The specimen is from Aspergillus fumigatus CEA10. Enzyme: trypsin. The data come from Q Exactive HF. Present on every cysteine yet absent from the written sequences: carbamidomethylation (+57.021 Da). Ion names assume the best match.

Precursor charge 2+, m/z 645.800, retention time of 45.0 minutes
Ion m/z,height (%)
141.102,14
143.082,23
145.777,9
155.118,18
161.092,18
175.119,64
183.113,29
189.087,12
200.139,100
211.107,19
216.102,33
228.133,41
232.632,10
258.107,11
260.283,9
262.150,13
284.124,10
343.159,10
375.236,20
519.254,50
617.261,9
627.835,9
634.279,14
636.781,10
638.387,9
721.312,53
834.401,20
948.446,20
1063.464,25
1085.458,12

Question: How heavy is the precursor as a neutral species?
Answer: 1289.585 Da, i.e. (m/z − 1.00728) × 2.

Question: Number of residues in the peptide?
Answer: The peptide has 12 residues.

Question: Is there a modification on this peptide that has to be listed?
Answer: None.

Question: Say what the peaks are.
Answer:
| m/z | ion |
|---|---|
| 175.119 | y1+ +R |
| 519.254 | y5+ |
| 634.279 | y6+ +D |
| 721.312 | y7+ +S |
| 834.401 | y8+ +L |
| 948.446 | y9+ +N |
| 1063.464 | y10+ +D |
| 228.133 | b2+ +NL |
| 343.159 | b3+ +D |
| 617.261 | y6-NH3+ |
| 211.107 | b2-NH3+ |
| 200.139 | a2+ |

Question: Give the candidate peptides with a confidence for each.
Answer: NLDNLSDAGSER
P(correct): 99%
Alternative assignments: none

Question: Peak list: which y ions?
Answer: y1, y5, y6, y7, y8, y9 and y10.

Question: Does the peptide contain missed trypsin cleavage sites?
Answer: None present.

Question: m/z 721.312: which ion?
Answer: Ion y7+ is the peak at m/z 721.312: the last 7 residues (SDAGSER), charge 1+.

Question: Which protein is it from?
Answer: RRM domain-containing protein (KXV57_006857, A0A9P8NG75), residues 201 to 212.